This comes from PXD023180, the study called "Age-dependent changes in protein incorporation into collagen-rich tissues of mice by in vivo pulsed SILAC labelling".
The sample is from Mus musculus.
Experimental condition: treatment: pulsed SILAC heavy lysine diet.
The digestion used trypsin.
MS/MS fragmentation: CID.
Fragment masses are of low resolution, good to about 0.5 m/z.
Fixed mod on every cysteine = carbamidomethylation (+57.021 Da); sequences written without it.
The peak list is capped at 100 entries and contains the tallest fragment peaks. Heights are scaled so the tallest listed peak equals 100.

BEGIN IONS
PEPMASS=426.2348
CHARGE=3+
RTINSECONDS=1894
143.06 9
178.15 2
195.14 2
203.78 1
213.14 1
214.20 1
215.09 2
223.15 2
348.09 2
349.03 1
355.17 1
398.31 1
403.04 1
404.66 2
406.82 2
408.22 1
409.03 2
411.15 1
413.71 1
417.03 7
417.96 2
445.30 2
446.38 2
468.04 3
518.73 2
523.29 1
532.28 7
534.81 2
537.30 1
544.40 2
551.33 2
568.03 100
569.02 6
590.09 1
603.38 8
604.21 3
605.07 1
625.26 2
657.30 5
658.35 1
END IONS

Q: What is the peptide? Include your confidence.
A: AAAENEFVGLKK
Reliability: firm

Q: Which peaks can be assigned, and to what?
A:
b2 143.06
y4^2+ 223.15
b8^2+ 417.03
y8^2+ 468.04
y9^2+ 532.28
y5 544.40
y10^2+ 568.03
y11^2+ 603.38

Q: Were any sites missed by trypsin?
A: 1 found, after K11.